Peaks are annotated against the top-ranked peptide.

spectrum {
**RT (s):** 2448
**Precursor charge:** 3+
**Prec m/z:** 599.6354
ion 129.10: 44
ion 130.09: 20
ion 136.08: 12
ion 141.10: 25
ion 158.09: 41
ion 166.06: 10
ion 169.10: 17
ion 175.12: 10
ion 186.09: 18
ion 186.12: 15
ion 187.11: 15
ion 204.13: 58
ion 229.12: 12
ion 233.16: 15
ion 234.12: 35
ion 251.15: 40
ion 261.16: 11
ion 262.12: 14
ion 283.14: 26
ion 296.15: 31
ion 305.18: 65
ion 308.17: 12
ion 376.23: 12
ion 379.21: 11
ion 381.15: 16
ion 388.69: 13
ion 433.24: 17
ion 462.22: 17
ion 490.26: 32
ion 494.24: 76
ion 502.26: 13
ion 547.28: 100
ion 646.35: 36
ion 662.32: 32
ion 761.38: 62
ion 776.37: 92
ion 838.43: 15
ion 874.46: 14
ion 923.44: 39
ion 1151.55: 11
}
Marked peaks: no assignments
Interpretation: unknown
Observed mass: 1795.884 Da

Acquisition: Taxonomy: Escherichia coli. The digesting enzyme was trypsin. Instrument = Q Exactive; fragmentation = HCD.